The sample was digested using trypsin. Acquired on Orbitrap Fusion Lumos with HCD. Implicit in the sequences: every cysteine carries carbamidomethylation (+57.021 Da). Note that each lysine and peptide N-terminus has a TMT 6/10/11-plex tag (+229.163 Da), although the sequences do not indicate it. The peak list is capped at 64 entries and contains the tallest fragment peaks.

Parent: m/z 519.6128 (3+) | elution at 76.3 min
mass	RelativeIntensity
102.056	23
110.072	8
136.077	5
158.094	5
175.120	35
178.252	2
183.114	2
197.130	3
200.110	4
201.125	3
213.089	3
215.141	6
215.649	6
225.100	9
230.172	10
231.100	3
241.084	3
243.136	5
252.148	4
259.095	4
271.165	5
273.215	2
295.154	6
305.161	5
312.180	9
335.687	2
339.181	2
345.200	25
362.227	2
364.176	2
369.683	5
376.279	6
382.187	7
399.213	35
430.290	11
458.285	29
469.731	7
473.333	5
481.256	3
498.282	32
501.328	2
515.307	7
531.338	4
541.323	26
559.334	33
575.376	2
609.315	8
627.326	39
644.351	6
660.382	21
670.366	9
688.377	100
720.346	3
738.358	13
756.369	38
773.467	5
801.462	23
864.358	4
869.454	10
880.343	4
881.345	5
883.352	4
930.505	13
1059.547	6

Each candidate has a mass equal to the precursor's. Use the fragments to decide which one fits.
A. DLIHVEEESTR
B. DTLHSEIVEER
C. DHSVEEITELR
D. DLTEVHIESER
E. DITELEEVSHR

Selected: E, DITELEEVSHR. b and y ions that find a matching peak: 3 for A, 4 for B, 2 for C, 7 for D and 15 for E.

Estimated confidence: 99%
Ion assignments:
| m/z | ion |
|---|---|
| 102.056 | Imm-E |
| 110.072 | Imm-H |
| 158.094 | y1-NH3 |
| 175.120 | y1 |
| 197.130 | int. IT-H2O |
| 200.110 | y3^2+ |
| 213.089 | int. TE-H2O |
| 215.141 | int. IT |
| 225.100 | int. SH |
| 230.172 | tag ion |
| 231.100 | int. TE |
| 241.084 | int. EE-H2O |
| 243.136 | int. EL |
| 259.095 | int. EE |
| 295.154 | y2-NH3 |
| 305.161 | y5-H2O^2+ |
| 312.180 | y2 |
| 345.200 | b1 |
| 369.683 | y6-H2O^2+ |
| 382.187 | y3-NH3 |
| 399.213 | y3 |
| 430.290 | a2 |
| 458.285 | b2 |
| 481.256 | y4-NH3 |
| 498.282 | y4 |
| 531.338 | a3 |
| 541.323 | b3-H2O |
| 559.334 | b3 |
| 609.315 | y5-H2O |
| 627.326 | y5 |
| 660.382 | a4 |
| 670.366 | b4-H2O |
| 688.377 | b4 |
| 738.358 | y6-H2O |
| 756.369 | y6 |
| 773.467 | a5 |
| 801.462 | b5 |
| 869.454 | y7 |
| 930.505 | b6 |
| 1059.547 | b7 |